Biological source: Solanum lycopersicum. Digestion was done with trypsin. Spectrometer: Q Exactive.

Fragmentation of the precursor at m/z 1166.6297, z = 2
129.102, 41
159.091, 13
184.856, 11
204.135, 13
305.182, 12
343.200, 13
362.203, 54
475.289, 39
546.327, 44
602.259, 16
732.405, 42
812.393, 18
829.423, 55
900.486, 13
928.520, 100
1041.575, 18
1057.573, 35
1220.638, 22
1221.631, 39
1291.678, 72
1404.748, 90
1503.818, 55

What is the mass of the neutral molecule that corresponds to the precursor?
M = (m/z − 1.00728) × 2 = 2331.245 Da.

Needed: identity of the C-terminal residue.
That is lysine (K).

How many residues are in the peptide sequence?
Residues: 21.

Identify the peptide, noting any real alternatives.
VKDWSNVVIAYEPVWAIGTGK (confidence 90%)

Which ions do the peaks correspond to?
mz,ion
928.520,y9
1404.748,y13
1291.678,y12
1503.818,y14
829.423,b7
362.203,y4
546.327,y6
732.405,y7
129.102,y1-H2O
475.289,y5
1057.573,y10
1220.638,y11
1041.575,b9
812.393,b7-NH3
159.091,imm W
343.200,b3
204.135,y2
305.182,y3

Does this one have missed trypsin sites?
The sequence shows 1: after K2.

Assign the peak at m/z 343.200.
The signal at m/z 343.200 is annotated b3: the first 3 residues (VKD), charge 1+.

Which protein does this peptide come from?
Triosephosphate isomerase, cytosolic (LOC101260332, A0A3Q7FZI5), residues 155 to 175.